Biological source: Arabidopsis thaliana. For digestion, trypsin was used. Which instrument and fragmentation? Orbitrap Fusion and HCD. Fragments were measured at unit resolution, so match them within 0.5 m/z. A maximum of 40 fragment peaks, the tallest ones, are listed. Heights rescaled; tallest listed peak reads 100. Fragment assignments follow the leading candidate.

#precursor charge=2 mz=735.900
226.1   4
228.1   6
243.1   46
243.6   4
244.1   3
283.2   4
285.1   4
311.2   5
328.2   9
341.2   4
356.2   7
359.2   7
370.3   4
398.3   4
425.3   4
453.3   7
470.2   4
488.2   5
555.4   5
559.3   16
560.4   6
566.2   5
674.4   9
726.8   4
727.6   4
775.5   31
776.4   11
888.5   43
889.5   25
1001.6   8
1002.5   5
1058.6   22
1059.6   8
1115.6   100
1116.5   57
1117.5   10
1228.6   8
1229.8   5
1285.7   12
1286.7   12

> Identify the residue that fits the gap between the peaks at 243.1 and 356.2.
Between the peaks lies a gap of 113.1, matching leucine or isoleucine (L/I), for which the residue mass is 113.1.

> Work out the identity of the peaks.
* 226.1 = b3-NH3
* 243.1 = b3
* 328.2 = a4
* 341.2 = y3-H2O
* 356.2 = b4
* 359.2 = y3
* 453.3 = b6-NH3
* 488.2 = y4
* 555.4 = a7
* 559.3 = y5
* 560.4 = y5 M+1
* 566.2 = b7-NH3
* 674.4 = y6
* 726.8 = precursor-H2O(2+)
* 775.5 = y7
* 776.4 = y7 M+1
* 888.5 = y8
* 889.5 = y8 M+1
* 1001.6 = y9
* 1002.5 = y9 M+1
* 1058.6 = y10
* 1059.6 = y10 M+1
* 1115.6 = y11
* 1116.5 = y11 M+1
* 1228.6 = y12
* 1229.8 = y12 M+1
* 1285.7 = y13
* 1286.7 = y13 M+1

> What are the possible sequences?
NAGIGGIITDAEALR (99%)